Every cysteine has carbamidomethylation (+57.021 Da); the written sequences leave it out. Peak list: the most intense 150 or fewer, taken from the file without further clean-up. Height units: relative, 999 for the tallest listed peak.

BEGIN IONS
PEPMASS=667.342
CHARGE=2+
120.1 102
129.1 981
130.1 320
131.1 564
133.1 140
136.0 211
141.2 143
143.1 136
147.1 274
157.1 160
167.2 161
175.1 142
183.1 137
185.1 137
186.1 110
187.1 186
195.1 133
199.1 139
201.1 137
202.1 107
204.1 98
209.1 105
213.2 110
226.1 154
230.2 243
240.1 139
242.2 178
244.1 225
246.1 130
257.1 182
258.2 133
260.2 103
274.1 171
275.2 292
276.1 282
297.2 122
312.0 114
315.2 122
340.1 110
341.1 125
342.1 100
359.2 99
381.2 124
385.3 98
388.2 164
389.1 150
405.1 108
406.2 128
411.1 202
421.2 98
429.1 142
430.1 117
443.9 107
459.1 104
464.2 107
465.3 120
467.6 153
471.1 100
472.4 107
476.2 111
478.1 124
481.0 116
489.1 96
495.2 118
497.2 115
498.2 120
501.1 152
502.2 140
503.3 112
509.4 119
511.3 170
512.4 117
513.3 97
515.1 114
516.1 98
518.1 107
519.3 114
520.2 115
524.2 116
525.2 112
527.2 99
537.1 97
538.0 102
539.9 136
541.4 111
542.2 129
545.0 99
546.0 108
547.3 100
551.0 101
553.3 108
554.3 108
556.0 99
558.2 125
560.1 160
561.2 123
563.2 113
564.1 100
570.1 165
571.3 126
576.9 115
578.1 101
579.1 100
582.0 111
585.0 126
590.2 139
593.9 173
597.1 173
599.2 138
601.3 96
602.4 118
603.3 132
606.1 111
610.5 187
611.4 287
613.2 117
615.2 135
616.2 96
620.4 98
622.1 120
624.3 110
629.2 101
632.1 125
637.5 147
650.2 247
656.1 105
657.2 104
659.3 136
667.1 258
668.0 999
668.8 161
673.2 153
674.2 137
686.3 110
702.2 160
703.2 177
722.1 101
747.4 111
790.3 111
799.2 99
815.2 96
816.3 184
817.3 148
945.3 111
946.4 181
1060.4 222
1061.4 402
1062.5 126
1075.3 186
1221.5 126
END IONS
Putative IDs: {"LCDENSNIIKK": "secure"}
Chemical formula: C55H96N16O20S
Theoretical neutral mass: 1332.6708 Da
Explained intensity: 13%
Bond coverage: 5 of 10
Precursor neutral mass: 1332.669 Da
Matched peaks:
- y(1) +K, 147.1
- y(2) +K, 275.2
- y(3) +I, 388.2
- b(2) +LC, 274.1
- b(3) +D, 389.1
- b(8), 946.4
- y(1)-H2O, 129.1
- y(2)-H2O, 257.1
- b(5)-NH3, 615.2
- b(6)-NH3, 702.2
- b(7)-H2O, 815.2
- a(2), 246.1

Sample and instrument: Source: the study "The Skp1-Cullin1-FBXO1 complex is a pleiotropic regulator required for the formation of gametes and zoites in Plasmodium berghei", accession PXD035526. Derived from Plasmodium berghei anka. Sample details: strain: ANKA; extract: anti-HA co-immunoprecipitation. Fragment m/z values are accurate only to about 0.5.